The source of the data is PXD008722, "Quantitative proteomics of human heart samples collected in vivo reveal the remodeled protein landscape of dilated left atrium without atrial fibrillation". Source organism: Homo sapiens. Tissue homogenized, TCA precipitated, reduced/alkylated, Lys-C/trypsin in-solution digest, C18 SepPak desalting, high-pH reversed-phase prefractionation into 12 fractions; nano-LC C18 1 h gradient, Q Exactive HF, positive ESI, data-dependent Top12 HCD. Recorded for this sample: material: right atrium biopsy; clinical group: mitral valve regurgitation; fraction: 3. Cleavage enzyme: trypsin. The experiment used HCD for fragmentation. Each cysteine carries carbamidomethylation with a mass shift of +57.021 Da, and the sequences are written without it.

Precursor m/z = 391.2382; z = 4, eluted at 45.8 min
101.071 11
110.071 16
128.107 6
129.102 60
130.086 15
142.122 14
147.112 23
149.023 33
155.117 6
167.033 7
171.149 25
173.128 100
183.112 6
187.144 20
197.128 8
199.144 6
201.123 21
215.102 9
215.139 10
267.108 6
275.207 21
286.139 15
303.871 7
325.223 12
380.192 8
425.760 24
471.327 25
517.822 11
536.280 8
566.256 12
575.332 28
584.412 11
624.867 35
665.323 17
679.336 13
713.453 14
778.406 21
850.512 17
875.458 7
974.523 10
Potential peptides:
#1 ITVVDALHEIPVKK (confidence 0.99)
Modified residues: none
Molecular formula: C72H124N18O20
Cleavages seen: 10 of 13
Protein: Insulin-like growth factor-binding protein 7 (IGFBP7, Q16270)
Taxon: Homo sapiens
Order not fixed by the main ion series: I1-T2, A6-L7, P11-V12
Fragment matches: y(1) = 147.112, y(2) = 275.207, y(4) = 471.327, y(5) = 584.412, y(6) = 713.453, y(7) = 850.512, y(7)^2 = 425.760, y(9)^2 = 517.822, y(10)^2 = 575.332, y(11)^2 = 624.867, b(2) = 215.139, y(1)-18 = 129.102, y(1)-17 = 130.086, b(2)-18 = 197.128, a(2) = 187.144, VDA internal = 286.139, PVK internal = 325.223, LHE internal = 380.192, immonium H = 110.071